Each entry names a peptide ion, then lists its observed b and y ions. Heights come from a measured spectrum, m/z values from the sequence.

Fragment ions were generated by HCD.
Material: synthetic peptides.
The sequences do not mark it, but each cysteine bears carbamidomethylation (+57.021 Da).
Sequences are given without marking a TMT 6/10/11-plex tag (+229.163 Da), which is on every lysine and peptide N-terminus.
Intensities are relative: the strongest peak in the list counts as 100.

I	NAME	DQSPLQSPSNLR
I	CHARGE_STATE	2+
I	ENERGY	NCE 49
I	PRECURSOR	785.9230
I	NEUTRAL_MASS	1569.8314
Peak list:
(175.12 : 51) y1
(288.20 : 11) y2
(345.20 : 100) b1
(402.25 : 4) y3
(473.26 : 49) b2
(489.28 : 2) y4
(560.29 : 55) b3
(586.33 : 13) y5
(657.34 : 7) b4
(673.36 : 6) y6
(770.42 : 15) b5
(801.42 : 3) y7
(898.48 : 5) b6
(914.51 : 1) y8
(985.52 : 2) b7
(1011.56 : 6) y9
(1226.65 : 2) y11
//

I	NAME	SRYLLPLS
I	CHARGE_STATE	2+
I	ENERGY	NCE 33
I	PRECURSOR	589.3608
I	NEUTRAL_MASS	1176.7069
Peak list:
(106.05 : 2) y1
(219.13 : 6) y2
(316.19 : 53) y3
(375.23 : 12) b4++
(429.27 : 5) y4
(431.77 : 58) b5++
(473.30 : 4) b2
(480.30 : 76) b6++
(536.84 : 100) b7++
(749.45 : 8) b4
(861.52 : 2) y7
(862.53 : 42) b5
//

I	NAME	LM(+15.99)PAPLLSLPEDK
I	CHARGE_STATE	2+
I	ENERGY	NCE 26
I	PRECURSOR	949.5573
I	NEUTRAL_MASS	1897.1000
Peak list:
(343.25 : 39) b1
(376.28 : 100) y1
(490.29 : 71) b2
(491.30 : 29) y2
(587.34 : 2) b3
(620.87 : 4) y9++
(658.38 : 40) b4
(717.40 : 86) y4
(778.43 : 14) y12++
(830.48 : 15) y5
(868.52 : 10) b6
(981.60 : 16) b7
(1030.60 : 14) y7
(1068.63 : 10) b8
(1181.72 : 32) b9
(1240.73 : 52) y9
(1311.77 : 5) y10
(1407.81 : 12) b11
(1408.82 : 63) y11
(1522.84 : 39) b12
(1555.86 : 12) y12
//

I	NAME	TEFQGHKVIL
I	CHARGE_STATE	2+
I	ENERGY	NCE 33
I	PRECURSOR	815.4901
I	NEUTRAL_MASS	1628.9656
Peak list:
(331.22 : 11) b1
(460.26 : 20) b2
(607.33 : 10) b3
(643.87 : 71) b7++
(693.40 : 100) b8++
(701.51 : 12) y4
(735.39 : 13) b4
(749.94 : 82) b9++
(792.41 : 7) b5
(838.57 : 9) y5
(895.59 : 12) y6
(929.47 : 9) b6
(1023.65 : 4) y7
(1170.72 : 8) y8
(1299.76 : 4) y9
//

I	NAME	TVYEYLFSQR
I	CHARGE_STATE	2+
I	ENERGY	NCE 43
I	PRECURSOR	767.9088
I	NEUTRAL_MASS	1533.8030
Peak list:
(175.12 : 69) y1
(303.18 : 10) y2
(331.22 : 62) b1
(390.21 : 10) y3
(430.29 : 39) b2
(537.28 : 7) y4
(593.35 : 28) b3
(650.36 : 4) y5
(722.39 : 100) b4
(813.43 : 24) y6
(885.46 : 58) b5
(942.47 : 11) y7
(998.54 : 17) b6
(1105.53 : 15) y8
(1204.60 : 10) y9
//

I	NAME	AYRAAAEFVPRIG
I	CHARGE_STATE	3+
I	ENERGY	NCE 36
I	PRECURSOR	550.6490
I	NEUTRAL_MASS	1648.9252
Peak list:
(189.12 : 11) y2
(221.64 : 5) y4++
(301.21 : 9) b1
(310.69 : 28) b3++
(345.22 : 3) y3
(346.21 : 4) b4++
(381.73 : 9) b5++
(409.23 : 2) y7++
(417.25 : 7) b6++
(442.28 : 70) y4
(464.27 : 28) b2
(481.77 : 58) b7++
(541.35 : 27) y5
(555.30 : 100) b8++
(604.83 : 88) b9++
(653.36 : 10) b10++
(675.37 : 14) y12++
(688.41 : 57) y6
(762.45 : 5) b5
(817.46 : 34) y7
(888.49 : 22) y8
(959.53 : 9) y9
(1030.57 : 12) y10
(1109.59 : 9) b8
(1208.66 : 5) b9
//

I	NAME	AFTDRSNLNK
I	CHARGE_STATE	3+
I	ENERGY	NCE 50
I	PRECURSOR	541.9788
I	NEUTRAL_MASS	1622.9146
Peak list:
(301.21 : 100) b1
(302.21 : 9) y3++
(376.28 : 63) y1
(410.73 : 9) b5++
(448.28 : 70) b2
(454.25 : 5) b6++
(480.79 : 4) y6++
(490.32 : 51) y2
(511.27 : 8) b7++
(549.32 : 29) b3
(664.35 : 67) b4
(717.45 : 5) y4
(907.48 : 2) b6
(1021.53 : 4) b7
//

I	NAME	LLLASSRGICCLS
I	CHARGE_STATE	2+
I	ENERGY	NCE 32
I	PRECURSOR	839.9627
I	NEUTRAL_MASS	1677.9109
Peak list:
(219.13 : 3) y2
(343.25 : 96) b1
(379.16 : 11) y3
(456.34 : 70) b2
(485.82 : 14) b7++
(514.33 : 3) b8++
(539.20 : 11) y4
(569.42 : 49) b3
(570.87 : 9) b9++
(640.46 : 27) b4
(650.88 : 11) b10++
(727.49 : 11) b5
(730.90 : 64) b11++
(787.44 : 100) b12++
(814.52 : 5) b6
(865.40 : 3) y7
(952.43 : 8) y8
(970.62 : 5) b7
(1039.47 : 19) y9
(1110.50 : 34) y10
(1140.73 : 7) b9
(1223.59 : 39) y11
(1300.76 : 4) b10
(1336.67 : 42) y12
//